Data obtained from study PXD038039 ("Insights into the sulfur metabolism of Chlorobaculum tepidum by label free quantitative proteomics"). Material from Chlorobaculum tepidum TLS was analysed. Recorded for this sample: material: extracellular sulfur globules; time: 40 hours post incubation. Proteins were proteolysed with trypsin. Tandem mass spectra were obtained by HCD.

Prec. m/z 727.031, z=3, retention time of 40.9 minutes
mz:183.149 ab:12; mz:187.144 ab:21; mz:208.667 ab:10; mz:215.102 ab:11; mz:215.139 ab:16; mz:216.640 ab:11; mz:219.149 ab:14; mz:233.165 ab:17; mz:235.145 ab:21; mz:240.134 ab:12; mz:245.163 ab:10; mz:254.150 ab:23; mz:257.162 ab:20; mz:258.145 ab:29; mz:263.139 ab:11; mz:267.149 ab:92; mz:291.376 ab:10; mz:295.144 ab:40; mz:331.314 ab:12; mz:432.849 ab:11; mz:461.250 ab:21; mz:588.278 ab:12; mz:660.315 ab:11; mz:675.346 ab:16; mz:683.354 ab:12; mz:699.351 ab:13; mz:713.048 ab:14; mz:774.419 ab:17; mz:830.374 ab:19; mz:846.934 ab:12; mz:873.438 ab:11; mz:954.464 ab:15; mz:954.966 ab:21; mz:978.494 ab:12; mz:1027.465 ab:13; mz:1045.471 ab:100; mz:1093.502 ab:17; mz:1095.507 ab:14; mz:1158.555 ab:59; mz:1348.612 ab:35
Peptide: GTLTDNERYNQIVDVWQK 0.60
Annotation: y3 at 461.250, y5 at 675.346, y6 at 774.419, y15 2+ at 954.464, y2-H2O at 257.162, y2-NH3 at 258.145, b3-H2O at 254.150, y15 2+ 13C at 954.966